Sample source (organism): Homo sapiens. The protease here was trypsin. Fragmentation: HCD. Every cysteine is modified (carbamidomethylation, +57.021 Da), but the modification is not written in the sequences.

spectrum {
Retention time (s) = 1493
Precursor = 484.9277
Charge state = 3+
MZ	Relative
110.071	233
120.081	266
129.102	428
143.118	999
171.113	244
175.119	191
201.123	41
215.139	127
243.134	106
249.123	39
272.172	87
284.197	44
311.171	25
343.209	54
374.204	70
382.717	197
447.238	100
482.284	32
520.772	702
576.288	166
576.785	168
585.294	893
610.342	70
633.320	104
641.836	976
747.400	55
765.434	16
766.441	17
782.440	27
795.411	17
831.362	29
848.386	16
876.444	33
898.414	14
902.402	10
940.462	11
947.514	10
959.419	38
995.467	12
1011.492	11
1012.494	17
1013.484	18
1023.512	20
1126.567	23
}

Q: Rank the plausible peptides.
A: GLLEFEHQRAPR
Assignment confidence: 0.99

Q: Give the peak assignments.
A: 143.118: a2, 641.836: y10++, 585.294: y9++, 520.772: y8++, 120.081: imm(F), 171.113: b2, 110.071: imm(H), 382.717: y6++, 175.119: y1, 576.785: y9-NH3++, 576.288: y9-H2O++, 215.139: int. LE-CO, 243.134: int. LE, 633.320: y10-NH3++, 447.238: y7++, 272.172: y2, 374.204: y6-NH3++, 610.342: y5-NH3, 747.400: y6-NH3, 343.209: y3, 284.197: b3, 876.444: y7-NH3, 482.284: y4-NH3, 1023.512: y8-NH3

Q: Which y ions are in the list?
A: y1, y2, y3, y6, y7, y8, y9 and y10.

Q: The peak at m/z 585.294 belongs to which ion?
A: Ion y9++ is the peak at m/z 585.294: the last 9 residues (EFEHQRAPR), charge 2+.